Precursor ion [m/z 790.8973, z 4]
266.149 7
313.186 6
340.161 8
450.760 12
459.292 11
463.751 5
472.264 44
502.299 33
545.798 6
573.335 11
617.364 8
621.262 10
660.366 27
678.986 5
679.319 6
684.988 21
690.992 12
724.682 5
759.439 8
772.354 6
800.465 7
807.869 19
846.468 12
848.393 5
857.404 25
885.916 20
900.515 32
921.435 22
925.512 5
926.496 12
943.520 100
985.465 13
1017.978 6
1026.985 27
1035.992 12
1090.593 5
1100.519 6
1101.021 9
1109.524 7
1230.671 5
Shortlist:
1. EGPAHEPKFQYC(cam)VAVGAQTFPSVSAPSK(carb)K: 85%
Mods: carbamidomethylation on C12 and carbamylation on K28 | Theoretical neutral mass: 3159.5448 Da | Error: +4.8 ppm | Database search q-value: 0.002 | Source protein: Double-stranded RNA-specific adenosine deaminase (ADAR, P55265) | Position in protein: 638-666 | Species: Homo sapiens | Residues the ladder does not order: E1-E6, P7-V13, P26-K29
Matched peaks:
266.149 7 unassigned
313.186 6 unassigned
340.161 8 unassigned
450.760 12 unassigned
459.292 11 unassigned
463.751 5 y(9)-17^2
472.264 44 y(9)^2
502.299 33 y(4)
545.798 6 y(10)^2
573.335 11 y(5)
617.364 8 unassigned
621.262 10 b(6)
660.366 27 y(6)
678.986 5 unassigned
679.319 6 unassigned
684.988 21 unassigned
690.992 12 b(19)^3
724.682 5 unassigned
759.439 8 y(7)
772.354 6 b(13)^2
800.465 7 unassigned
807.869 19 b(14)^2
846.468 12 y(8)
848.393 5 b(15)-18^2
857.404 25 b(15)^2
885.916 20 b(16)^2
900.515 32 unassigned
921.435 22 b(17)^2
925.512 5 y(9)-18
926.496 12 y(9)-17
943.520 100 y(9)
985.465 13 b(18)^2
1017.978 6 unassigned
1026.985 27 b(19)-18^2
1035.992 12 b(19)^2
1090.593 5 y(10)
1100.519 6 b(20)-18^2
1101.021 9 b(20)-18^2 M+1
1109.524 7 b(20)^2
1230.671 5 unassigned

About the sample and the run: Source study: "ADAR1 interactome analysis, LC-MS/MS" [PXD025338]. Organism(s): Homo sapiens. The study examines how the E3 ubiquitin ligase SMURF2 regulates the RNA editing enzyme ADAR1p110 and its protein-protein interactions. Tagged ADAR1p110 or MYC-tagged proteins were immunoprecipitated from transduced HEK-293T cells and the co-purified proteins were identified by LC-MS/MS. Recorded for this sample: strain: HEK-293T; material: cells. Digestion was done with trypsin. Instrument used: Q Exactive. Fragmentation used: HCD.